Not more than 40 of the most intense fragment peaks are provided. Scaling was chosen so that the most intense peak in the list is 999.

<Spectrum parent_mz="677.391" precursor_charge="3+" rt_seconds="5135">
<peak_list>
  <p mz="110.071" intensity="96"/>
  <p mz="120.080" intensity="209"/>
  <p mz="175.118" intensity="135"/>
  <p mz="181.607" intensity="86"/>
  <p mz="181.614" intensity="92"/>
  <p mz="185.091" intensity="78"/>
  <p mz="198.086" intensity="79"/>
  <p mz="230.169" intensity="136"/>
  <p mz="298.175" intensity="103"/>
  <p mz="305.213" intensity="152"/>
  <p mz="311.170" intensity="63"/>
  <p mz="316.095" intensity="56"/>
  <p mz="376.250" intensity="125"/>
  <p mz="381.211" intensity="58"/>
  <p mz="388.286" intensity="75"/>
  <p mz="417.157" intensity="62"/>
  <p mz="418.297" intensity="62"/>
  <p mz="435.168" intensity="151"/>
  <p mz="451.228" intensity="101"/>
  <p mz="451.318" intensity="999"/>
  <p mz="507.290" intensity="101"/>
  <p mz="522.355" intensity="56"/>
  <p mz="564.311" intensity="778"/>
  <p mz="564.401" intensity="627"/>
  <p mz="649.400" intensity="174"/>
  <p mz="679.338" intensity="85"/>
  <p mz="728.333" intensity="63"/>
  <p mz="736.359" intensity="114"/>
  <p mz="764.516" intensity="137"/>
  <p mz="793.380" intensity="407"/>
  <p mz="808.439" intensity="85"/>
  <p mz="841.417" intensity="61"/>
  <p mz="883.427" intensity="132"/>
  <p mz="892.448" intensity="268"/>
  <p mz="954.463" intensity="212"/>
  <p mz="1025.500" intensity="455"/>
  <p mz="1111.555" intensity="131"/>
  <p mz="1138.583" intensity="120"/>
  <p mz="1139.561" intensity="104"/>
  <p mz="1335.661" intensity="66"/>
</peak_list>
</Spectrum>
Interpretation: [+42.0106]-AALTAEHFAALQSLLK[+304.2071], very high
Modified residues: acetylation on the N-terminus and a TMTpro tag on K16 | Elemental formula: C87[13C]7H153N21[15N]2O26 | Monoisotopic mass: 2029.1533 Da | Matched intensity: 50% | Bonds covered: 10 of 15 | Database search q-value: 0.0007 | Taxon: Homo sapiens | Order not fixed by the main ion series: A1-A2, T4-H7, S13-L14
Peak identities: [(110.07, "H immonium"), (120.08, "F immonium"), (185.09, "b2"), (298.18, "b3"), (305.21, "whole tag"), (381.21, "b4-18"), (451.32, "y1"), (564.40, "y2"), (736.36, "b7"), (764.52, "y4"), (883.43, "b8"), (954.46, "b9"), (1025.50, "b10"), (1138.58, "b11"), (1335.66, "b13-18")]

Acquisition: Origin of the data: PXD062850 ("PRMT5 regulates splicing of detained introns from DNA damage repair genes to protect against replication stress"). The specimen is from Homo sapiens. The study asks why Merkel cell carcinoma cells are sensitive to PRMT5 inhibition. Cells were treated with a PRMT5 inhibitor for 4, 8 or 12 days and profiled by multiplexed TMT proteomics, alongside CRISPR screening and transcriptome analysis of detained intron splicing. Experimental condition: material: Merkel cell carcinoma cells. Digest: trypsin. How were the spectra acquired? On Orbitrap Eclipse, using HCD.